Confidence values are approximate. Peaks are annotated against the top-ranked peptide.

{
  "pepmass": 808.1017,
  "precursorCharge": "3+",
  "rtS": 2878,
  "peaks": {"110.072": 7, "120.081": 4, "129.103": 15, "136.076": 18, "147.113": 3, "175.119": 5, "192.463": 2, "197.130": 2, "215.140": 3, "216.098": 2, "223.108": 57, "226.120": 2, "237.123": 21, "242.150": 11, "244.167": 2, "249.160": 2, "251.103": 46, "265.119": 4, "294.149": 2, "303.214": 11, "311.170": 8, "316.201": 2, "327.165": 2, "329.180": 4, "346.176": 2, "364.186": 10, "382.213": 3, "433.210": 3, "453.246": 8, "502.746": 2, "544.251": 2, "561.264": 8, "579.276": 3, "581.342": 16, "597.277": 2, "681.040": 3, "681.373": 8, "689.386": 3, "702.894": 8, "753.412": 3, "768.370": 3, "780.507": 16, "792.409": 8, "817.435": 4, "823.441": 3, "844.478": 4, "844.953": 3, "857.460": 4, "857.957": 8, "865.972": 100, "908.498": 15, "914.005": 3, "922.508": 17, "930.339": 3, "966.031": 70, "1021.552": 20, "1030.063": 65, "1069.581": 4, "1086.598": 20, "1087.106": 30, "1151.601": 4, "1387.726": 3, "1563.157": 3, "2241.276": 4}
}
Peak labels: y1 +R = 175.119 | y7 = 908.498 | y9 +KD = 1151.601 | y11²⁺ +PR = 702.894 | y12²⁺ +T = 753.412 | y13²⁺ +Q = 817.435 | y14²⁺ +P = 865.972 | y15²⁺ +L = 922.508 | y16²⁺ +S = 966.031 | y17²⁺ +Q = 1030.063 | y18²⁺ +I = 1086.598 | b2 +SY = 251.103 | b3 +I = 364.186 | b5 +QS = 579.276 | y11-NH3 = 1387.726 | y14-NH3²⁺ = 857.460 | y15-NH3²⁺ = 914.005 | y17-NH3²⁺ = 1021.552 | b3-H2O = 346.176 | b5-H2O = 561.264 | a2 = 223.108 | int QS = 216.098 | int PQ = 226.120 | int IQ = 242.150 | int IQS-H2O = 311.170 | int PQT = 327.165 | int IQS = 329.180 | imm(F) = 120.081 | imm(Y) = 136.076 | y14-NH3²⁺+i = 857.957 | y18²⁺+i = 1087.106
Top hit: SYIQSLPQTPRKDFTQLFPR, almost certain
Modified residues: none | Chemical formula: C111H172N30O31 | Calculated mass: 2421.2805 Da | Mass error: +1.2 ppm | Source protein: Mitogen-activated protein kinase 13 (MAPK13, O15264) | Location: 257-276 | Organism: Homo sapiens | Measured neutral mass: 2421.283 Da | Order not shown by the fragments: S1-Y2, P10-R11, K12-D13, F14-P19

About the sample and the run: The specimen is from Homo sapiens. Proteins were cut into peptides with trypsin. The spectra were recorded with HCD fragmentation.